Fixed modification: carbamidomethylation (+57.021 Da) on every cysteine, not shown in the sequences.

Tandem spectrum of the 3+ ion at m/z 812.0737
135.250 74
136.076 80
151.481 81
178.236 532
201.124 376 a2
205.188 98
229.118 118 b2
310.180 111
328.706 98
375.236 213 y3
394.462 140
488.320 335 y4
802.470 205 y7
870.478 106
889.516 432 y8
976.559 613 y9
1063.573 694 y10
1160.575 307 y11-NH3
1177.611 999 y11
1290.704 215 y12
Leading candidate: DLSNDSALQEALNSSSNSLLSLR - 0.90
Mods: none
Elemental formula: C99H168N30O41
Calculated monoisotopic mass: 2433.1983 Da
Cleavages seen: 9 of 22
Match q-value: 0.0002
Protein: Partitioning defective 3 homolog isoform X1 (LOC113506351, A0A7E5WXI0)
Protein positions: 481-503
Precursor neutral mass: 2433.199 Da
Order not fixed by the main ion series: D1-L2, S3-A11, N17-L19, S21-R23

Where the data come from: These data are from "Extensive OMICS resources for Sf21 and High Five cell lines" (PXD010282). The study covers Spodoptera frugiperda and Trichoplusia ni. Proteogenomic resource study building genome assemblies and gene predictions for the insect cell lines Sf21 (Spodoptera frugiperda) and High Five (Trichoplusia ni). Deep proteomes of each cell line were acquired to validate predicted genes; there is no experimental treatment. Conditions of this sample: strain: High Five; material: cells; extract: tryptic peptides, high pH reversed-phase prefractionated; method: MaxQuant Andromeda peak list, HCD FTMS. The digest was prepared with trypsin. The peak lists were processed by MaxQuant, which moves fragments of known charge to their 1+ m/z.